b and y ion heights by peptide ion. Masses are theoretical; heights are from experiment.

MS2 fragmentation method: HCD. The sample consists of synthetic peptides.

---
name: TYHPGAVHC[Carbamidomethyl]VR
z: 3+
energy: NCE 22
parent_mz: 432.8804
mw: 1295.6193
peaks:
- mz: 175.119
  intensity: 0.019
  ann: "y(1)"
- mz: 265.118
  intensity: 0.080
  ann: "b(2)"
- mz: 286.142
  intensity: 0.085
  ann: "y(4)²⁺"
- mz: 399.706
  intensity: 0.034
  ann: "y(7)²⁺"
- mz: 402.177
  intensity: 0.253
  ann: "b(3)"
- mz: 432.212
  intensity: 0.091
  ann: "b(8)²⁺"
- mz: 434.218
  intensity: 0.069
  ann: "y(3)"
- mz: 448.232
  intensity: 1.000
  ann: "y(8)²⁺"
- mz: 516.761
  intensity: 0.542
  ann: "y(9)²⁺"
- mz: 571.277
  intensity: 0.069
  ann: "y(4)"
- mz: 598.293
  intensity: 0.021
  ann: "y(10)²⁺"
- mz: 627.289
  intensity: 0.024
  ann: "b(6)"
- mz: 726.357
  intensity: 0.031
  ann: "b(7)"
- mz: 798.404
  intensity: 0.042
  ann: "y(7)"
- mz: 895.457
  intensity: 0.017
  ann: "y(8)"

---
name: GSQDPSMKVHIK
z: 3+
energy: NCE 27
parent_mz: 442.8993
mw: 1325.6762
peaks:
- mz: 145.061
  intensity: 0.167
  ann: "b(2)"
- mz: 147.113
  intensity: 0.105
  ann: "y(1)"
- mz: 260.197
  intensity: 0.067
  ann: "y(2)"
- mz: 273.119
  intensity: 0.011
  ann: "b(3)"
- mz: 378.233
  intensity: 0.016
  ann: "y(6)²⁺"
- mz: 388.146
  intensity: 0.025
  ann: "b(4)"
- mz: 397.256
  intensity: 0.035
  ann: "y(3)"
- mz: 421.749
  intensity: 0.043
  ann: "y(7)²⁺"
- mz: 470.276
  intensity: 1.000
  ann: "y(8)²⁺"
- mz: 496.324
  intensity: 0.060
  ann: "y(4)"
- mz: 527.789
  intensity: 0.340
  ann: "y(9)²⁺"
- mz: 590.793
  intensity: 0.010
  ann: "b(11)²⁺"
- mz: 591.819
  intensity: 0.265
  ann: "y(10)²⁺"
- mz: 624.419
  intensity: 0.048
  ann: "y(5)"
- mz: 635.335
  intensity: 0.012
  ann: "y(11)²⁺"
- mz: 755.460
  intensity: 0.040
  ann: "y(6)"
- mz: 842.492
  intensity: 0.062
  ann: "y(7)"
- mz: 939.544
  intensity: 0.109
  ann: "y(8)"

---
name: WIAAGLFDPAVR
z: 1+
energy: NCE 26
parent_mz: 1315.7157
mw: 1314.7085
peaks:
- mz: 175.119
  intensity: 0.023
  ann: "y(1)"
- mz: 442.277
  intensity: 1.000
  ann: "y(4)"
- mz: 557.304
  intensity: 0.007
  ann: "y(5)"
- mz: 612.350
  intensity: 0.005
  ann: "b(6)"
- mz: 759.419
  intensity: 0.004
  ann: "b(7)"
- mz: 874.446
  intensity: 0.023
  ann: "b(8)"
- mz: 945.515
  intensity: 0.005
  ann: "y(9)"
- mz: 1141.604
  intensity: 0.015
  ann: "b(11)"

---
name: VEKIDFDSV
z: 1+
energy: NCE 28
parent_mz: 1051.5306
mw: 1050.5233
peaks:
- mz: 229.118
  intensity: 0.183
  ann: "b(2)"
- mz: 357.213
  intensity: 0.490
  ann: "b(3)"
- mz: 470.297
  intensity: 1.000
  ann: "b(4)"
- mz: 585.324
  intensity: 0.864
  ann: "b(5)"
- mz: 695.325
  intensity: 0.117
  ann: "y(6)"
- mz: 732.393
  intensity: 0.645
  ann: "b(6)"
- mz: 823.420
  intensity: 0.648
  ann: "y(7)"
- mz: 847.420
  intensity: 0.968
  ann: "b(7)"
- mz: 952.462
  intensity: 0.228
  ann: "y(8)"

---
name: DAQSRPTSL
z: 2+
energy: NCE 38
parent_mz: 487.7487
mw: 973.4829
peaks:
- mz: 132.102
  intensity: 0.237
  ann: "y(1)"
- mz: 187.071
  intensity: 0.327
  ann: "b(2)"
- mz: 219.134
  intensity: 0.187
  ann: "y(2)"
- mz: 279.635
  intensity: 0.005
  ann: "b(5)²⁺"
- mz: 315.130
  intensity: 0.061
  ann: "b(3)"
- mz: 320.182
  intensity: 0.024
  ann: "y(3)"
- mz: 402.162
  intensity: 0.021
  ann: "b(4)"
- mz: 417.234
  intensity: 0.182
  ann: "y(4)"
- mz: 558.263
  intensity: 0.133
  ann: "b(5)"
- mz: 573.336
  intensity: 0.139
  ann: "y(5)"
- mz: 655.316
  intensity: 0.006
  ann: "b(6)"
- mz: 660.367
  intensity: 1.000
  ann: "y(6)"
- mz: 756.363
  intensity: 0.058
  ann: "b(7)"
- mz: 788.426
  intensity: 0.517
  ann: "y(7)"
- mz: 843.396
  intensity: 0.046
  ann: "b(8)"
- mz: 859.463
  intensity: 0.008
  ann: "y(8)"

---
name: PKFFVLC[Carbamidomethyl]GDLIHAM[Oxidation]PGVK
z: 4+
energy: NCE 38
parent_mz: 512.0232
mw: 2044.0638
peaks:
- mz: 147.113
  intensity: 0.390
  ann: "y(1)"
- mz: 226.155
  intensity: 0.432
  ann: "b(2)"
- mz: 246.181
  intensity: 0.110
  ann: "y(2)"
- mz: 303.203
  intensity: 0.235
  ann: "y(3)"
- mz: 373.223
  intensity: 0.265
  ann: "b(3)"
- mz: 378.197
  intensity: 0.305
  ann: "y(7)²⁺"
- mz: 400.255
  intensity: 1.000
  ann: "y(4)"
- mz: 434.739
  intensity: 0.088
  ann: "y(8)²⁺"
- mz: 491.281
  intensity: 0.059
  ann: "y(9)²⁺"
- mz: 520.292
  intensity: 0.229
  ann: "b(4)"
- mz: 547.291
  intensity: 0.165
  ann: "y(5)"
- mz: 548.795
  intensity: 0.048
  ann: "y(10)²⁺"
- mz: 577.305
  intensity: 0.120
  ann: "y(11)²⁺"
- mz: 607.313
  intensity: 0.101
  ann: "y(16)³⁺"
- mz: 618.328
  intensity: 0.307
  ann: "y(6)"
- mz: 619.360
  intensity: 0.300
  ann: "b(5)"
- mz: 657.321
  intensity: 0.140
  ann: "y(12)²⁺"
- mz: 732.444
  intensity: 0.049
  ann: "b(6)"
- mz: 755.387
  intensity: 0.501
  ann: "y(7)"
- mz: 868.471
  intensity: 0.108
  ann: "y(8)"
- mz: 981.555
  intensity: 0.017
  ann: "y(9)"
- mz: 1153.603
  intensity: 0.019
  ann: "y(11)"

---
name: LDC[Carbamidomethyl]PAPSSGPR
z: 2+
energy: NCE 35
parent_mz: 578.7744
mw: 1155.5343
peaks:
- mz: 175.119
  intensity: 0.074
  ann: "y(1)"
- mz: 229.118
  intensity: 0.089
  ann: "b(2)"
- mz: 272.172
  intensity: 0.020
  ann: "y(2)"
- mz: 300.659
  intensity: 0.069
  ann: "y(6)²⁺"
- mz: 329.193
  intensity: 0.023
  ann: "y(3)"
- mz: 336.177
  intensity: 0.027
  ann: "y(7)²⁺"
- mz: 384.704
  intensity: 0.105
  ann: "y(8)²⁺"
- mz: 389.149
  intensity: 0.186
  ann: "b(3)"
- mz: 416.225
  intensity: 0.042
  ann: "y(4)"
- mz: 464.719
  intensity: 0.184
  ann: "y(9)²⁺"
- mz: 600.310
  intensity: 0.514
  ann: "y(6)"
- mz: 671.347
  intensity: 0.156
  ann: "y(7)"
- mz: 768.400
  intensity: 1.000
  ann: "y(8)"
- mz: 928.431
  intensity: 0.101
  ann: "y(9)"
- mz: 1043.458
  intensity: 0.050
  ann: "y(10)"

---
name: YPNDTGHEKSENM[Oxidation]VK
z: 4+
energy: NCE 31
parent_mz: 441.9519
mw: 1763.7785
peaks:
- mz: 147.113
  intensity: 0.204
  ann: "y(1)"
- mz: 246.181
  intensity: 0.082
  ann: "y(2)"
- mz: 261.123
  intensity: 0.060
  ann: "b(2)"
- mz: 373.182
  intensity: 0.082
  ann: "y(9)³⁺"
- mz: 375.166
  intensity: 0.016
  ann: "b(3)"
- mz: 392.189
  intensity: 0.022
  ann: "y(10)³⁺"
- mz: 393.217
  intensity: 0.038
  ann: "y(3)"
- mz: 425.871
  intensity: 0.125
  ann: "y(11)³⁺"
- mz: 464.214
  intensity: 0.051
  ann: "y(12)³⁺"
- mz: 490.193
  intensity: 0.052
  ann: "b(4)"
- mz: 490.740
  intensity: 0.068
  ann: "y(8)²⁺"
- mz: 502.228
  intensity: 0.087
  ann: "y(13)³⁺"
- mz: 507.260
  intensity: 0.133
  ann: "y(4)"
- mz: 534.579
  intensity: 1.000
  ann: "y(14)³⁺"
- mz: 559.269
  intensity: 0.134
  ann: "y(9)²⁺"
- mz: 565.249
  intensity: 0.011
  ann: "b(10)²⁺"
- mz: 587.780
  intensity: 0.174
  ann: "y(10)²⁺"
- mz: 636.302
  intensity: 0.063
  ann: "y(5)"
- mz: 638.304
  intensity: 0.247
  ann: "y(11)²⁺"
- mz: 695.817
  intensity: 0.308
  ann: "y(12)²⁺"
- mz: 723.334
  intensity: 0.215
  ann: "y(6)"
- mz: 752.838
  intensity: 0.526
  ann: "y(13)²⁺"
- mz: 851.429
  intensity: 0.082
  ann: "y(7)"
- mz: 980.472
  intensity: 0.041
  ann: "y(8)"

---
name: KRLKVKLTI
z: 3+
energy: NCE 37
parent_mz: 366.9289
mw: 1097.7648
peaks:
- mz: 132.102
  intensity: 1.000
  ann: "y(1)"
- mz: 233.150
  intensity: 0.331
  ann: "y(2)"
- mz: 285.203
  intensity: 0.228
  ann: "b(2)"
- mz: 313.229
  intensity: 0.192
  ann: "b(5)²⁺"
- mz: 377.277
  intensity: 0.247
  ann: "b(6)²⁺"
- mz: 398.287
  intensity: 0.830
  ann: "b(3)"
- mz: 407.792
  intensity: 0.088
  ann: "y(7)²⁺"
- mz: 433.819
  intensity: 0.142
  ann: "b(7)²⁺"
- mz: 474.329
  intensity: 0.085
  ann: "y(4)"
- mz: 526.382
  intensity: 0.309
  ann: "b(4)"
- mz: 625.451
  intensity: 0.722
  ann: "b(5)"
- mz: 753.546
  intensity: 0.270
  ann: "b(6)"

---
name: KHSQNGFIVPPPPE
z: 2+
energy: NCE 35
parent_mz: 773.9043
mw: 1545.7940
peaks:
- mz: 148.060
  intensity: 0.027
  ann: "y(1)"
- mz: 245.113
  intensity: 0.395
  ann: "y(2)"
- mz: 266.161
  intensity: 0.048
  ann: "b(2)"
- mz: 342.166
  intensity: 1.000
  ann: "y(3)"
- mz: 353.193
  intensity: 0.008
  ann: "b(3)"
- mz: 400.196
  intensity: 0.031
  ann: "b(7)²⁺"
- mz: 439.219
  intensity: 0.611
  ann: "y(4)"
- mz: 456.738
  intensity: 0.041
  ann: "b(8)²⁺"
- mz: 481.252
  intensity: 0.009
  ann: "b(4)"
- mz: 506.272
  intensity: 0.017
  ann: "b(9)²⁺"
- mz: 536.271
  intensity: 0.701
  ann: "y(5)"
- mz: 554.799
  intensity: 0.047
  ann: "b(10)²⁺"
- mz: 595.295
  intensity: 0.015
  ann: "b(5)"
- mz: 603.325
  intensity: 0.014
  ann: "b(11)²⁺"
- mz: 652.316
  intensity: 0.012
  ann: "b(6)"
- mz: 700.378
  intensity: 0.007
  ann: "b(13)²⁺"
- mz: 799.385
  intensity: 0.101
  ann: "b(7)"
- mz: 912.469
  intensity: 0.145
  ann: "b(8)"
- mz: 1011.537
  intensity: 0.290
  ann: "b(9)"
- mz: 1108.590
  intensity: 0.045
  ann: "b(10)"
- mz: 1205.643
  intensity: 0.023
  ann: "b(11)"